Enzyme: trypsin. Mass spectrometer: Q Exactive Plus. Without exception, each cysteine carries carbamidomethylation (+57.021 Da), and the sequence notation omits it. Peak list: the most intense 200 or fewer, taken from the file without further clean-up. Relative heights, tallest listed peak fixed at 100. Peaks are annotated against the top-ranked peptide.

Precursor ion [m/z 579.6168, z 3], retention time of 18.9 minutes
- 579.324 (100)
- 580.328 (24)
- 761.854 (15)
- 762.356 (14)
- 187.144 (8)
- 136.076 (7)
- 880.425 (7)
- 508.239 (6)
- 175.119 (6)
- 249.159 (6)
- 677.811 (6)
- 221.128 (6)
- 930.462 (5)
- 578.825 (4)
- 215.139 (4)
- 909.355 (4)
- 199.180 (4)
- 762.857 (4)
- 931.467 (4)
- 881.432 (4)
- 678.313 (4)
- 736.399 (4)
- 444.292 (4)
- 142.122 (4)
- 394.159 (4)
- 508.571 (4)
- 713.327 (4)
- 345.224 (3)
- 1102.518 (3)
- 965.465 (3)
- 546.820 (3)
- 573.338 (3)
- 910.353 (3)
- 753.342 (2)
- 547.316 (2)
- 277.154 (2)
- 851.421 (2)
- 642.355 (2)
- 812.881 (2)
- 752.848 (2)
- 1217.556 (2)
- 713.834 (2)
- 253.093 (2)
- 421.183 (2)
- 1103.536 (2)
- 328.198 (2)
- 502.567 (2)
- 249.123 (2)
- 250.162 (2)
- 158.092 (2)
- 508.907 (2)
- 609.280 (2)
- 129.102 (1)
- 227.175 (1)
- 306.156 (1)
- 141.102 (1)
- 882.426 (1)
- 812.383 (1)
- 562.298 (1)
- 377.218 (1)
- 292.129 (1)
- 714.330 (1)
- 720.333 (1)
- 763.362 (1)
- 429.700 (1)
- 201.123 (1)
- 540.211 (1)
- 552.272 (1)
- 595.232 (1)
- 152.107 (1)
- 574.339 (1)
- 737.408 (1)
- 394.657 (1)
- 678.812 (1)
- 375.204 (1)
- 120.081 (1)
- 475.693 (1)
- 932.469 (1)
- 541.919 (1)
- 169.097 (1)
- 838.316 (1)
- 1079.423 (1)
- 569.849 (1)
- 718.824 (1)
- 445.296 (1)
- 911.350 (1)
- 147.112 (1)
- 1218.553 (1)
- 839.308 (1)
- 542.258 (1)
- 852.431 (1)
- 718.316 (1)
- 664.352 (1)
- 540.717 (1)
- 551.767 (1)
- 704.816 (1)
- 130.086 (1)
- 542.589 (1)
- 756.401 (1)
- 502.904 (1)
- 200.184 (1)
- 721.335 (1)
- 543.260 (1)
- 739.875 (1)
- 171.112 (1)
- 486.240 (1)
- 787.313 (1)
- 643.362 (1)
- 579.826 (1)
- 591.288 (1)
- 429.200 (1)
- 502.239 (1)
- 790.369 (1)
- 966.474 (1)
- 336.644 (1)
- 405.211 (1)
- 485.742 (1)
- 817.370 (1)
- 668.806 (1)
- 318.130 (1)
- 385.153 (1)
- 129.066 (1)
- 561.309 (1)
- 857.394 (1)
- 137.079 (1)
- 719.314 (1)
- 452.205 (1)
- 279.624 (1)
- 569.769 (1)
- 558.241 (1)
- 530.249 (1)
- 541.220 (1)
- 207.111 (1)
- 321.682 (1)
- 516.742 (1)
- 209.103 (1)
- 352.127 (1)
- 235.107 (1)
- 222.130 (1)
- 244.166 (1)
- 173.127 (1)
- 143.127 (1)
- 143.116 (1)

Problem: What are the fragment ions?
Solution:
mz,ion
175.12,y1 +R
345.22,y3 +GI
444.29,y4 +V
573.34,y5 +E
736.40,y6 +Y
851.42,y7 +D
965.47,y8 +N
1102.52,y9 +H
551.77,y9++
1217.56,y10 +D
609.28,y10++
677.81,y11++ +H
713.33,y12++ +A
761.85,y13++ +P
508.24,y13+++
812.38,y14++ +T
541.92,y14+++
215.14,b2 +IT
158.09,y1-NH3
328.20,y3-NH3
668.81,y11-H2O++
704.82,y12-NH3++
752.85,y13-H2O++
753.34,y13-NH3++
187.14,a2
141.10,int PA-CO
143.12,int GI-CO
169.10,int PA
171.11,int GI
209.10,int AH
253.09,int HD
306.16,int PAH
421.18,int PAHD
558.24,int PAHDH
136.08,imm. Y
137.08,imm. Y isotope
445.30,y4 isotope
508.57,y13+++ isotope
508.91,y13+++ 2nd isotope
542.26,y14+++ isotope
542.59,y14+++ 2nd isotope
574.34,y5 isotope
678.31,y11++ isotope
678.81,y11++ 2nd isotope
713.83,y12++ isotope
714.33,y12++ 2nd isotope
737.41,y6 isotope
762.36,y13++ isotope
762.86,y13++ 2nd isotope
763.36,y13++ 3rd isotope
812.88,y14++ isotope
852.43,y7 isotope
966.47,y8 isotope
1218.55,y10 isotope

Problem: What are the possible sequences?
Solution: {"ITPAHDHNDYEVGIR": "99%"}